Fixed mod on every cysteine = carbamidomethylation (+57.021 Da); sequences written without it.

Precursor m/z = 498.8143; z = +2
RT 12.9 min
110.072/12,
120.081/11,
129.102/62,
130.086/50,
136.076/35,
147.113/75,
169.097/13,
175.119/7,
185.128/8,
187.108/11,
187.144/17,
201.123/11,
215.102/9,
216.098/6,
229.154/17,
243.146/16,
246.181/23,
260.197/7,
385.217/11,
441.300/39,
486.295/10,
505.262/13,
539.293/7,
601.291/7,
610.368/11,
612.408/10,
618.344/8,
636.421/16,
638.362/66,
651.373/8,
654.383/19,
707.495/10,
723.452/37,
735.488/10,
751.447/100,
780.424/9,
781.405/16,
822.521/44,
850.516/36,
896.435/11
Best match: DLRPGVLVK
Confidence: very strong
Next best: none in contention
Molecular formula: C45H81N13O12
Monoisotopic mass: 995.6128 Da
Precursor mass error: +1.3 ppm
Share of listed intensity explained: 67%
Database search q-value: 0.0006
Order not fixed by the main ion series: L2-R3, P4-G5
Peak annotations:
110.072/12 ?,
120.081/11 ?,
129.102/62 y1-H2O,
130.086/50 y1-NH3,
136.076/35 ?,
147.113/75 y1,
169.097/13 ?,
175.119/7 ?,
185.128/8 ?,
187.108/11 ?,
187.144/17 ?,
201.123/11 a2,
215.102/9 ?,
216.098/6 ?,
229.154/17 y2-NH3,
243.146/16 ?,
246.181/23 y2,
260.197/7 ?,
385.217/11 b3,
441.300/39 y8²⁺,
486.295/10 ?,
505.262/13 ?,
539.293/7 b5,
601.291/7 ?,
610.368/11 a6,
612.408/10 y6,
618.344/8 ?,
636.421/16 ?,
638.362/66 b6,
651.373/8 ?,
654.383/19 ?,
707.495/10 ?,
723.452/37 a7,
735.488/10 ?,
751.447/100 b7,
780.424/9 ?,
781.405/16 ?,
822.521/44 a8,
850.516/36 b8,
896.435/11 ?

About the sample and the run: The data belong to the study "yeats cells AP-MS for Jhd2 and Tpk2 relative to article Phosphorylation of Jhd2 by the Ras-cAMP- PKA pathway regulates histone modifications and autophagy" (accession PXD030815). Biological source: Saccharomyces cerevisiae. The study asks how glucose availability, via the Ras-cAMP-PKA pathway, regulates histone H3K4 trimethylation through phosphorylation of the demethylase Jhd2 by the PKA subunit Tpk2. Affinity purification-mass spectrometry of tagged Jhd2 and Tpk2 from yeast was used to find interacting proteins and to map Jhd2 phosphorylation sites (S321, S340). Conditions of this sample: material: affinity-purified protein complexes from cell lysate; medium: YPD rich medium; time: grown to OD600 1.0; extract: anti-FLAG or IgG bead affinity purification, on-bead trypsin digest. The protein sample was treated with trypsin for digestion. Fragmentation was carried out by HCD, with Q Exactive HF as the instrument.